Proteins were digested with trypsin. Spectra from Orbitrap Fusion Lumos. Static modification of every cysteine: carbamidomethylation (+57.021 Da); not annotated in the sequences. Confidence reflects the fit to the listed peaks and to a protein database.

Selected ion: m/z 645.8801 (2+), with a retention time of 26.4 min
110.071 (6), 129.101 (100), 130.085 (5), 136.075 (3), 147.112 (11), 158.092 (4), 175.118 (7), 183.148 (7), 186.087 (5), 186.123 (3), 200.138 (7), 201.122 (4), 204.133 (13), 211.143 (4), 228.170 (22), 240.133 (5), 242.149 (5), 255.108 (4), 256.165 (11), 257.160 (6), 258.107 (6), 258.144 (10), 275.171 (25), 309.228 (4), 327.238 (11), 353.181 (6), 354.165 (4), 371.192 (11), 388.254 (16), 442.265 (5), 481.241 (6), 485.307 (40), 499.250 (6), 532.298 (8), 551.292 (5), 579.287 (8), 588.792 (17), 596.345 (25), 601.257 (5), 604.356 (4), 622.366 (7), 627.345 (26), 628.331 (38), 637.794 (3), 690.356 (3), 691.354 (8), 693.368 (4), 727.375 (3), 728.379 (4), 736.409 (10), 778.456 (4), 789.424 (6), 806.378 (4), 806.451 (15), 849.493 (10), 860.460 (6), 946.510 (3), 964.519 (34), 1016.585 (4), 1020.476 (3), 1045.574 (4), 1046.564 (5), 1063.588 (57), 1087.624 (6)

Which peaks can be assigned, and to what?
147.112: y1 +K
204.133: y2 +G
275.171: y3 +A
388.254: y4 +L
485.307: y5 +P
622.366: y6 +H
736.409: y7 +N
849.493: y8 +L
964.519: y9 +D
1063.588: y10 +V
532.298: y10++
596.345: y11++ +K
228.170: b2 +VK
327.238: b3 +V
442.265: b4 +D
806.451: b7 +LNH
1016.585: b9 +PL
1087.624: b10 +A
129.101: y1-H2O
130.085: y1-NH3
186.123: y2-H2O
257.160: y3-H2O
258.144: y3-NH3
946.510: y9-H2O
1045.574: y10-H2O
1046.564: y10-NH3
211.143: b2-NH3
309.228: b3-H2O
789.424: b7-NH3
778.456: a7
242.149: int LAG
110.071: immonium H

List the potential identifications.
VKVDLNHPLAGK
Certainty: 0.99
Probable co-eluting peptide: DRVDDALCATR, charge 2, m/z 646.31; its peaks: y1 175.118, b5 601.257, y6 691.354, y7 806.378, y9 1020.476